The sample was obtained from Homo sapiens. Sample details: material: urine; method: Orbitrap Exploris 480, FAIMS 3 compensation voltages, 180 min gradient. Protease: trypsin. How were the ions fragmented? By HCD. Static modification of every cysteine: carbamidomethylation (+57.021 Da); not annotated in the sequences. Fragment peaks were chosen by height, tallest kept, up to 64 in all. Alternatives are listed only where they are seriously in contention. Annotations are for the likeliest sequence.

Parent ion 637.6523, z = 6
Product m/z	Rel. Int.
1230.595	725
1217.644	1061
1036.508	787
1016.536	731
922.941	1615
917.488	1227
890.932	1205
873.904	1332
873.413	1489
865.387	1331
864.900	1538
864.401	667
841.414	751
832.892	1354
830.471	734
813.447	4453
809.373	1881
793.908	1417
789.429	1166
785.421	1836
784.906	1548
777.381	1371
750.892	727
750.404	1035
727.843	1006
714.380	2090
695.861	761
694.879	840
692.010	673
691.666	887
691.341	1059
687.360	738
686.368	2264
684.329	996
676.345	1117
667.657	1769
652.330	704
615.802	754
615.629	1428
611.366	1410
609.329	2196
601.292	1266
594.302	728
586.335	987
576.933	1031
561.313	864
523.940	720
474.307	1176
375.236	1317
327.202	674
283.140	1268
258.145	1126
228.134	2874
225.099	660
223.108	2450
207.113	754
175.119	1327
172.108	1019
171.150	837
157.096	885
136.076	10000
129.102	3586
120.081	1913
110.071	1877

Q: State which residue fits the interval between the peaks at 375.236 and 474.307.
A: The interval measures 99.071 and matches valine (V), residue mass 99.068.

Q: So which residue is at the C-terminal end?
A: It is arginine (R).

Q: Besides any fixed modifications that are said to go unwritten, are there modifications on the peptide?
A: Yes. Modification entry: oxidation on M26.

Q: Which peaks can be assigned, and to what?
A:
- 136.076: imm(Y)
- 813.447: b7
- 129.102: int GV-CO
- 228.134: int VQ
- 686.368: b12++
- 609.329: b10++
- 714.380: b6
- 120.081: imm(F)
- 809.373: y13++
- 110.071: imm(H)
- 667.657: y17+++
- 922.941: y15++
- 784.906: b14-H2O++
- 864.900: y14-NH3++
- 873.413: y14++
- 615.629: y15+++
- 793.908: b14++
- 611.366: y5
- 777.381: y13-CH4SO++
- 175.119: y1
- 375.236: y3
- 283.140: int PGQ
- 601.292: b5
- 474.307: y4
- 1217.644: b10
- 691.341: y18+++
- 750.404: b13++
- 727.843: y12++
- 684.329: y11++
- 157.096: int GV
- 1036.508: y18++
- 615.802: y10++
- 1230.595: y10
- 652.330: y11-CH4SO++
- 327.202: int VVQ
- 864.401: y14-H2O++
- 225.099: int SH

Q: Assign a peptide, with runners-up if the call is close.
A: LSRDELVKFEPGQSYAGVVQYSHSQM(+15.99)QEHVSLR [confident, 99%]

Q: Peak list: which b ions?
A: b5, b6, b7, b10, b12, b13 and b14.